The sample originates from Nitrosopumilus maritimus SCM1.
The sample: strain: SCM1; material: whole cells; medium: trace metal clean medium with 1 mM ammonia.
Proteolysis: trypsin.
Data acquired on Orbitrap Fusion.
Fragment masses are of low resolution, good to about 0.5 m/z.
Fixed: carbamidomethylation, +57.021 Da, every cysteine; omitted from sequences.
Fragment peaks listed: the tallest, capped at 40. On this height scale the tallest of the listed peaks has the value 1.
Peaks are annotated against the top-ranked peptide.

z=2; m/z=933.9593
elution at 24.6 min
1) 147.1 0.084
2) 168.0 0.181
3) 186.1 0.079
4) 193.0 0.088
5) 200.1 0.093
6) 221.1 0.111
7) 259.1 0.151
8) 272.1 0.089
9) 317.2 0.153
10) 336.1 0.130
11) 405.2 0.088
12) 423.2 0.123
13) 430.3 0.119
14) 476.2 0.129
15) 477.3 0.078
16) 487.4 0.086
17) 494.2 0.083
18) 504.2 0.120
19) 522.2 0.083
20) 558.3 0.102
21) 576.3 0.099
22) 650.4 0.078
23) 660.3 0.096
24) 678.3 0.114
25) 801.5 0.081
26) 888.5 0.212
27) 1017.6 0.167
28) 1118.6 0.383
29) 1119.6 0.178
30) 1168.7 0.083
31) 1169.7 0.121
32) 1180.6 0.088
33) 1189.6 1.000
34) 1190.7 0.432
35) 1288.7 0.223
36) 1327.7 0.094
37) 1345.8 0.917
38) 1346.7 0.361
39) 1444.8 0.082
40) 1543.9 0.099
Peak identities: 147.1 [y1+ +K], 317.2 [y3+ +GL], 430.3 [y4+ +I], 558.3 [y5+ +Q], 801.5 [y7+ +EN], 888.5 [y8+ +S], 1017.6 [y9+ +E], 1118.6 [y10+ +T], 1189.6 [y11+ +A], 1288.7 [y12+ +V], 1345.8 [y13+ +G], 1444.8 [y14+ +V], 221.1 [b2+ +GY], 336.1 [b3+ +D], 423.2 [b4+ +S], 522.2 [b5+ +V], 678.3 [b7+ +GV], 1327.7 [y13-H2O+], 405.2 [b4-H2O+], 504.2 [b5-H2O+], 660.3 [b7-H2O+], 193.0 [a2+], 494.2 [a5+], 650.4 [a7+], 1119.6 [y10+ 13C], 1190.7 [y11+ 13C], 1346.7 [y13+ 13C]
ID: GYDSVGVATESENQIGLK (0.99)
Mods: none; Molecular formula: C79H127N21O31; Error: +1.8 ppm; Intensity explained: 81%; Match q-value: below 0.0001; Organism: Nitrosopumilus maritimus; Order taken from the database: G1-Y2, E12-N13, G16-L17